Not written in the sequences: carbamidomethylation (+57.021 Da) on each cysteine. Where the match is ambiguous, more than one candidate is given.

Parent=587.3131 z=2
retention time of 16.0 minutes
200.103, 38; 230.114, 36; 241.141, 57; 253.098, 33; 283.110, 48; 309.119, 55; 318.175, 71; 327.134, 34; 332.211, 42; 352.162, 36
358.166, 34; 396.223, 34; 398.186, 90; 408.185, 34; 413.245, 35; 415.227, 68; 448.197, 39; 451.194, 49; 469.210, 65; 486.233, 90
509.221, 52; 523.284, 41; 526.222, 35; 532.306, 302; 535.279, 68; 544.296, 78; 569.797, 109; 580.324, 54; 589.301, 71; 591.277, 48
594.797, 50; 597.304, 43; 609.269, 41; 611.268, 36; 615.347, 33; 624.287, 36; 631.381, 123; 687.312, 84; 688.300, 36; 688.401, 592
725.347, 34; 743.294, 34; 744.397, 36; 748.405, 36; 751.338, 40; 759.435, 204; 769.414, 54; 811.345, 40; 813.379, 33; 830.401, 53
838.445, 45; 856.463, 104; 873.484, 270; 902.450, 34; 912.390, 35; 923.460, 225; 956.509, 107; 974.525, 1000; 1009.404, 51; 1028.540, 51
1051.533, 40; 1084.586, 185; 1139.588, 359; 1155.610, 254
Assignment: AQTNAGVTLNGK
Reliability: 99%
Formula: C48H84N16O18
Theoretical neutral mass: 1172.6149 Da
Backbone bonds with an ion: 7 of 11
Ions assigned: 318.18 -> y3, 532.31 -> y5, 631.38 -> y6, 688.40 -> y7, 759.44 -> y8, 873.48 -> y9, 974.53 -> y10, 200.10 -> b2, 486.23 -> b5, 856.46 -> b9, 956.51 -> y10-H2O, 1084.59 -> y11-H2O, 469.21 -> b5-NH3, 526.22 -> b6-NH3, 725.35 -> b8-H2O, 838.45 -> b9-H2O, 230.11 -> int(QT)

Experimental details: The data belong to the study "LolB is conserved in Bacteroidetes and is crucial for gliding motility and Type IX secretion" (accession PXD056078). Organism of origin: Flavobacterium johnsoniae. Protease: trypsin. For these measurements the instrument was timsTOF Pro.